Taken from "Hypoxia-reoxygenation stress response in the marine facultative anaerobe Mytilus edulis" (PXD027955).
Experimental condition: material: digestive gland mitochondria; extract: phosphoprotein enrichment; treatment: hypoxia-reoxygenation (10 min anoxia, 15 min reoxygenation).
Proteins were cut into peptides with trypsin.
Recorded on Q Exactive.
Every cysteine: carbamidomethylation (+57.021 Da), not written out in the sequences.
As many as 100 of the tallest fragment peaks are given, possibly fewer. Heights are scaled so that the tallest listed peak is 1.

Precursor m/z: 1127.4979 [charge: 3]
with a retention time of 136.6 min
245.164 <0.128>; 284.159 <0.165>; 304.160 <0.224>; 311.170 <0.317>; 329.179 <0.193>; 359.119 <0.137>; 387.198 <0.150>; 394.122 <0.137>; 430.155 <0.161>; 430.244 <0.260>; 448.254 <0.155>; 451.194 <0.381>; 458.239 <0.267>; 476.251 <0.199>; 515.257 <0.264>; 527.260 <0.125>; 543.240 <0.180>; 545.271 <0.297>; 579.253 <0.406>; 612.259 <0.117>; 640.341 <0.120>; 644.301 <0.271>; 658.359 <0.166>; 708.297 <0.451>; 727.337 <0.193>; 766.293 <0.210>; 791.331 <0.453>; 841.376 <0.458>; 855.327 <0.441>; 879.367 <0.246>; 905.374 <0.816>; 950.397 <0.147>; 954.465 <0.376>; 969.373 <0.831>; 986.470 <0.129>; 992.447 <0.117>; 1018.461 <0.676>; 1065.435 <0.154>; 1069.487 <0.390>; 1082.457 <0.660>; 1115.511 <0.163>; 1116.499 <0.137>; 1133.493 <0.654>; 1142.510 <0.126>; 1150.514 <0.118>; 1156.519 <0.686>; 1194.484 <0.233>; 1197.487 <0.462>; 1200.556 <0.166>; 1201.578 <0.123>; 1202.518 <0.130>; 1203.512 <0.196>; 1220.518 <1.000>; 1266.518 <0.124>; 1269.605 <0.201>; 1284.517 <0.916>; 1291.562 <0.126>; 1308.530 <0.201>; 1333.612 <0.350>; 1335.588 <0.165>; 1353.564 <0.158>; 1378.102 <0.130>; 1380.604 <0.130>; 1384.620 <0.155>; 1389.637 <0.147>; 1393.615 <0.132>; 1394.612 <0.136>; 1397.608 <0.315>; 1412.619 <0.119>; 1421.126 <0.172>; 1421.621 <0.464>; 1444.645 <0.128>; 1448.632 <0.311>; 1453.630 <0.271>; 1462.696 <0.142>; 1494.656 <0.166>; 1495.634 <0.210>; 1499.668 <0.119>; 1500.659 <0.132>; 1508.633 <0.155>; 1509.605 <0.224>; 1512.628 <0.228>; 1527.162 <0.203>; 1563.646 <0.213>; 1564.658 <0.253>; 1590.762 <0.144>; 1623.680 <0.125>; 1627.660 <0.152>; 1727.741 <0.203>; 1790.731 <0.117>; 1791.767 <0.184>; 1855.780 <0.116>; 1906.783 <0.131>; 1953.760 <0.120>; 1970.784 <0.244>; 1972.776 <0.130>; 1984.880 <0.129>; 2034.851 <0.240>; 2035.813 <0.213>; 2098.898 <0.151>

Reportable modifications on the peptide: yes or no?
Yes. Present: oxidation on M24 and oxidation on M27.

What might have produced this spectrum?
1. GLGTFSLNEDALKDEYDDLSDLNM(+15.99)EQM(+15.99)ER (confidence 99%)

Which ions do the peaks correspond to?
304.160 -> y2 | 311.170 -> b4-H2O | 329.179 -> b4 | 359.119 -> internal-NED | 387.198 -> y3-CH4SO | 394.122 -> internal-YDD | 430.155 -> internal-NEDA | 448.254 -> a5 | 451.194 -> y3 | 458.239 -> b5-H2O | 476.251 -> b5 | 515.257 -> y4-CH4SO | 545.271 -> b6-H2O | 579.253 -> y4 | 644.301 -> y5-CH4SO | 658.359 -> b7-H2O | 708.297 -> y5 | 791.331 -> y6-CH4SO | 855.327 -> y6 | 905.374 -> y7-CH4SO | 969.373 -> y7 | 992.447 -> b18^2 | 1018.461 -> y8-CH4SO | 1065.435 -> y8-NH3 | 1082.457 -> y8 | 1133.493 -> y9-CH4SO | 1197.487 -> y9 | 1201.578 -> b12-NH3 | 1220.518 -> y10-CH4SO | 1266.518 -> y10-H2O | 1284.517 -> y10 | 1397.608 -> y11 | 1448.632 -> y12-CH4SO | 1512.628 -> y12 | 1563.646 -> y13-CH4SO | 1564.658 -> y13-CH4SO iso1 | 1590.762 -> b15 | 1627.660 -> y13 | 1790.731 -> y14 | 1970.784 -> y16-CH4SO

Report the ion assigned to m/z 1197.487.
mz=1197.487; ion=y9; description=the last 9 residues (DLNMEQMER), charge 1+